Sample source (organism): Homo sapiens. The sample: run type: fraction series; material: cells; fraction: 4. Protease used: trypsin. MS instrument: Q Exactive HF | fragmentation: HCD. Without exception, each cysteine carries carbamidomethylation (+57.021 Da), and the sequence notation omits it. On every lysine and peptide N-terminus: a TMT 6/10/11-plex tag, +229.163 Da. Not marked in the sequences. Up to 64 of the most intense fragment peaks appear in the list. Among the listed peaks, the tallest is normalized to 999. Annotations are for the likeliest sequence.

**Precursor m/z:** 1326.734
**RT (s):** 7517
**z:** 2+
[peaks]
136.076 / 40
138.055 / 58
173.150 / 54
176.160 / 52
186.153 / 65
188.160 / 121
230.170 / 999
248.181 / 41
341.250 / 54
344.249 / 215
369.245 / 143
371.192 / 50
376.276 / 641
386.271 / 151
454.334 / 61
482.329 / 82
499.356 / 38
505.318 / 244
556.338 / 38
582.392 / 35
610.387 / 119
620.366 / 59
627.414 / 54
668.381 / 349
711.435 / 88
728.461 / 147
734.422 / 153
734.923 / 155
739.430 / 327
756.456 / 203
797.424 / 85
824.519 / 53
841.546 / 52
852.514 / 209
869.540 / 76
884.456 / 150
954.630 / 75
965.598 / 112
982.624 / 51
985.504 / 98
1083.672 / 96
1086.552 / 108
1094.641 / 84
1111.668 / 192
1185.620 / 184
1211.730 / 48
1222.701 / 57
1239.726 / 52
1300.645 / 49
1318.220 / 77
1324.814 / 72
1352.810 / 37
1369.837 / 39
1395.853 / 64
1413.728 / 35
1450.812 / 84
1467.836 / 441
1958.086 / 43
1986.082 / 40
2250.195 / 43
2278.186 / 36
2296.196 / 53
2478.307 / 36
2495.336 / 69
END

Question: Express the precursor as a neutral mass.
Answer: 2651.453 Da; that is (m/z − 1.00728) times 2.

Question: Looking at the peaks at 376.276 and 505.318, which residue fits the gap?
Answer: Taking the difference yields 129.042, in agreement with glutamate (E), residue mass 129.043.

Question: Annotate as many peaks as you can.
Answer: y(1) +K at 376.28 | y(2) +E at 505.32 | y(3) +Y at 668.38 | y(4) +E at 797.42 | y(5) +S at 884.46 | y(6) +T at 985.50 | y(7) +T at 1086.55 | y(8) +V at 1185.62 | y(9) +D at 1300.65 | y(10) +L at 1413.73 | b(1) +R at 386.27 | b(2) +I at 499.36 | b(3) +Q at 627.41 | b(4) +E at 756.46 | b(5) +I at 869.54 | b(6) +I at 982.62 | b(7) +E at 1111.67 | b(8) +Q at 1239.73 | b(9) +L at 1352.81 | b(10) +D at 1467.84 | b(10)²⁺ at 734.42 | b(2)-NH3 at 482.33 | b(3)-NH3 at 610.39 | b(4)-NH3 at 739.43 | b(5)-NH3 at 852.51 | b(6)-NH3 at 965.60 | b(7)-NH3 at 1094.64 | b(8)-NH3 at 1222.70 | b(10)-NH3 at 1450.81 | a(4) at 728.46 | a(5) at 841.55 | a(6) at 954.63 | a(7) at 1083.67 | a(8) at 1211.73 | a(9) at 1324.81 | prec-NH3²⁺ at 1318.22 | int IQE at 371.19 | imm. Y at 136.08 | whole tag at 230.17 | b(10)²⁺ M+1 at 734.92

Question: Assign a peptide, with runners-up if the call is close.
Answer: {"RIQEIIEQLDVTTSEYEK": "99%"}